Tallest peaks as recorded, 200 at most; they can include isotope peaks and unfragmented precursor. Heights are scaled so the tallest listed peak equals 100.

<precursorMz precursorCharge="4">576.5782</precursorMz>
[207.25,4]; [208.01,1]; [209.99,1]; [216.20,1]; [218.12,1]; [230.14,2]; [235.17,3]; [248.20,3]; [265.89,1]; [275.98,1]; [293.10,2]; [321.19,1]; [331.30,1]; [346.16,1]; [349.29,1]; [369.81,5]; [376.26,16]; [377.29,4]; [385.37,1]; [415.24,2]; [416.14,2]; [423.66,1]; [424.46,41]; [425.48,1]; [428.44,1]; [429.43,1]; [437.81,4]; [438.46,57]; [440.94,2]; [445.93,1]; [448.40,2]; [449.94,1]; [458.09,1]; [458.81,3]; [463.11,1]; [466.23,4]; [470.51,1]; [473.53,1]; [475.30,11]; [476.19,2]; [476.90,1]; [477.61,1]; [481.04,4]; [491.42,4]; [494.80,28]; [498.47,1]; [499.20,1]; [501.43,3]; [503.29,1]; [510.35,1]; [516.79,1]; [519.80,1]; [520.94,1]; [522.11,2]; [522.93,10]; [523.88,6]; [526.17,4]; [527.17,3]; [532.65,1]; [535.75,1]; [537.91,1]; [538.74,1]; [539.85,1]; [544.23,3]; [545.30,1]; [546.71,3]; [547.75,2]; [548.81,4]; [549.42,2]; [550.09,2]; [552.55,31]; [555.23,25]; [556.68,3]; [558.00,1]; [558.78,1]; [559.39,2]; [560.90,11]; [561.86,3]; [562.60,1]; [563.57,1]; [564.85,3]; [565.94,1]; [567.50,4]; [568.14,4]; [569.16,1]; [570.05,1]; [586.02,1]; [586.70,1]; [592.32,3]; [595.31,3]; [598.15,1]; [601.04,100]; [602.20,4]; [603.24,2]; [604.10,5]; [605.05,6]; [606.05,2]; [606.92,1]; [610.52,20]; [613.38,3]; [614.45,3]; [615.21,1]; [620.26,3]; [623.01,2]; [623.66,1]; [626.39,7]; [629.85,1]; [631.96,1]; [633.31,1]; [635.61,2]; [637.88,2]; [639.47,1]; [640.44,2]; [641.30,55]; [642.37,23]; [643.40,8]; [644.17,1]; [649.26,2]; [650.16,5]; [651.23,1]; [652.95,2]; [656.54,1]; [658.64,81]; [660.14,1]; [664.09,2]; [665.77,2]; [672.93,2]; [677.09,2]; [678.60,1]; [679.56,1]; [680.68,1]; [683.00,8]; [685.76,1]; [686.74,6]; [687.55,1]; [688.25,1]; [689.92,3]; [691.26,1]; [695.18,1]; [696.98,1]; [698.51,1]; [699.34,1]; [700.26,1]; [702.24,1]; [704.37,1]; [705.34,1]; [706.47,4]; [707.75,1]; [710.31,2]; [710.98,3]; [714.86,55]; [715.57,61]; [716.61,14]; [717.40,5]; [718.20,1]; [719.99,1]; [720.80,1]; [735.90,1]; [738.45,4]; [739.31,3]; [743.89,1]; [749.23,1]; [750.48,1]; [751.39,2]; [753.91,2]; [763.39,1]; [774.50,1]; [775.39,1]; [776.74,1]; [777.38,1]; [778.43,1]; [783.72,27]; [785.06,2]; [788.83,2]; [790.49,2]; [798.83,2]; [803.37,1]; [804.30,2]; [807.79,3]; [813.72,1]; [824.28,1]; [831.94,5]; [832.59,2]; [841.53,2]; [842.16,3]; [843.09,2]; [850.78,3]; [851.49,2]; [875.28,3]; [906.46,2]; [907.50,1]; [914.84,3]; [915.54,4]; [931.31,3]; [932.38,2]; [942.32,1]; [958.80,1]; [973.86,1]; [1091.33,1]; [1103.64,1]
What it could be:
- (+229.16)-TYFPHLDLRPGSSQVK(+229.16), 0.99
Modified residues: a TMT 6/10/11-plex tag on the N-terminus and a TMT 6/10/11-plex tag on K16; Calculated monoisotopic mass: 2302.2839 Da; Mass error: -0.1 ppm; Explained intensity: 55%; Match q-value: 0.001; Neutral mass: 2302.284 Da
Explained peaks: [(376.26, "y1"), (475.30, "y2"), (601.04, "y9++"), (714.86, "y11++"), (783.72, "y12++"), (522.93, "y12+++"), (831.94, "y13++"), (555.23, "y13+++"), (641.30, "b3"), (738.45, "b4"), (875.28, "b5"), (438.46, "b5++"), (494.80, "b6++"), (552.55, "b7++"), (610.52, "b14+++"), (613.38, "a3"), (658.64, "y10++ or y15+++"), (377.29, "y1 13C"), (642.37, "b3 13C"), (739.31, "b4 13C")]

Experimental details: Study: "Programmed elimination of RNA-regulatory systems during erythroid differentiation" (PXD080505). Species in the dataset: Homo sapiens and Mus musculus. Sample details: material: sorted blood reticulocytes; method: TMT multiplexed, SPS-MS3 with FAIMS; fraction: BPRP fraction 05. Digest: trypsin. How were the ions fragmented? By CID. Expect fragment mass errors of up to 0.5 m/z.